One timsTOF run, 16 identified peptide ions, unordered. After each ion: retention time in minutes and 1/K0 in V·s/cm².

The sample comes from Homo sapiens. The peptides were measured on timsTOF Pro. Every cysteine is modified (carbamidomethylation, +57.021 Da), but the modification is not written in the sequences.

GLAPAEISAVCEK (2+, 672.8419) RT 48.3 min; 1/K0 = 0.977
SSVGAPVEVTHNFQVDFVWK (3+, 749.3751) RT 79.0 min; 1/K0 = 0.905
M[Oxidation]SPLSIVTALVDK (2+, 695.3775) RT 91.6 min; 1/K0 = 0.978
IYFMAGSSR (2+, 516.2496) RT 43.1 min; 1/K0 = 0.872
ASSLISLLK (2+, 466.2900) RT 65.4 min; 1/K0 = 0.817
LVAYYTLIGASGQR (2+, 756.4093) RT 65.3 min; 1/K0 = 1.032
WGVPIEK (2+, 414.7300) RT 45.2 min; 1/K0 = 0.780
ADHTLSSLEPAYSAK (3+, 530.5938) RT 41.5 min; 1/K0 = 0.850
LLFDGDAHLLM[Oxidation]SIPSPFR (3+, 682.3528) RT 95.6 min; 1/K0 = 0.867
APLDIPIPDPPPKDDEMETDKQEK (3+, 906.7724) RT 59.2 min; 1/K0 = 0.980
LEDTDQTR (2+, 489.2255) RT 7.9 min; 1/K0 = 0.812
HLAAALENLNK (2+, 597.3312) RT 37.0 min; 1/K0 = 0.917
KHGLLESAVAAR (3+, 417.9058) RT 26.9 min; 1/K0 = 0.776
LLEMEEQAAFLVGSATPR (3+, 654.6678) RT 85.0 min; 1/K0 = 0.950
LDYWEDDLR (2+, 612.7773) RT 58.2 min; 1/K0 = 0.933
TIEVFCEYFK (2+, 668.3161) RT 73.1 min; 1/K0 = 0.972